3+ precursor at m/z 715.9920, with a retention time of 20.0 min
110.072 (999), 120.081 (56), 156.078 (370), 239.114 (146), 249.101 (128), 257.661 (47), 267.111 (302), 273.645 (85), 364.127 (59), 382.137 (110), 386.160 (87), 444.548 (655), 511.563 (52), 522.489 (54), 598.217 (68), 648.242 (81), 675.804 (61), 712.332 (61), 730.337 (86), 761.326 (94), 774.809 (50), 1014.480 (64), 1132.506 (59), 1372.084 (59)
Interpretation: HEHEDIVASNFHSHVGGHH, 0.90
Bonds covered: 6 of 18; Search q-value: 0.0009; From protein: Putative nickel-responsive regulator (nikR, A0A558G1C1); Residues: 77-95; Organism: Haloferax volcanii; Specificity: one end was not made by the enzyme; Order not shown by the fragments: H1-E2, H3-D5, V7-N10, F11-H12, S13-H18
Identified fragments:
110.07  imm(H)
120.08  imm(F)
156.08  y(1)
239.11  a(2)
249.10  b(2)-H2O
267.11  b(2)
364.13  internal-HED-H2O
382.14  internal-HED
386.16  b(3)-H2O
648.24  b(5)
712.33  y(7)-H2O
730.34  y(7)
761.33  b(6)
1014.48  y(9)
1132.51  b(10)

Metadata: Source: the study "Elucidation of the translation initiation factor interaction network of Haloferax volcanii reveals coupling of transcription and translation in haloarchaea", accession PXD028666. The sample is from Haloferax volcanii. Sample conditions: material: cytoplasmic extract, nickel affinity eluate; extract: His6-tag co-affinity isolation, tryptic digest. Proteolytic enzyme: trypsin. The fragmentation method was HCD, and the measurements were made on LTQ Orbitrap Velos.